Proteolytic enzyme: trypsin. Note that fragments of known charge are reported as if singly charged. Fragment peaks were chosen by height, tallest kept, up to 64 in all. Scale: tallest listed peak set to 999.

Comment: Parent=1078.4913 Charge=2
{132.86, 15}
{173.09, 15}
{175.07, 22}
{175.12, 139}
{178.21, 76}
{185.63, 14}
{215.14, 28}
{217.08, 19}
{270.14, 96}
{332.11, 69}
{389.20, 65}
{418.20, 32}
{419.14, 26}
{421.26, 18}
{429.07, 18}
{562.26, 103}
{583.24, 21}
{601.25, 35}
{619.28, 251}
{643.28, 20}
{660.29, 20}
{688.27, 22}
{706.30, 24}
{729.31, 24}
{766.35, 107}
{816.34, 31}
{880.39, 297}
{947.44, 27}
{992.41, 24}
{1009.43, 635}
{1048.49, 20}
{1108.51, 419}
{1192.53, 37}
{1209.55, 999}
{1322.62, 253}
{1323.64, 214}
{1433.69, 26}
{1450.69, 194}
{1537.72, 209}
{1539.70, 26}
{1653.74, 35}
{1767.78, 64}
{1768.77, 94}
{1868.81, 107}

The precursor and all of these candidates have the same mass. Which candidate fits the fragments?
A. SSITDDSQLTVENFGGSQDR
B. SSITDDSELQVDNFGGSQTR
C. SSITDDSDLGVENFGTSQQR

Best fit: A
Matched b and y ions stand at 19 for A, 8 for B and 8 for C.

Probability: 99%
Annotated peaks: 175.07 (b2+), 175.12 (y1+), 215.14 (internal IT), 217.08 (internal TD), 270.14 (b3-H2O+), 332.11 (internal TDD), 389.20 (b4+), 418.20 (y3+), 419.14 (internal TDDS), 562.26 (y5+), 601.25 (b6-H2O+), 619.28 (y6+), 688.27 (b7-H2O+), 706.30 (b7+), 766.35 (y7+), 816.34 (b8-H2O+), 880.39 (y8+), 947.44 (b9+), 992.41 (y9-NH3+), 1009.43 (y9+), 1048.49 (b10+), 1108.51 (y10+), 1192.53 (y11-NH3+), 1209.55 (y11+), 1322.62 (y12+), 1433.69 (y13-NH3+), 1450.69 (y13+), 1537.72 (b14+), 1767.78 (y16+), 1768.77 (y16+ iso1), 1868.81 (y17+)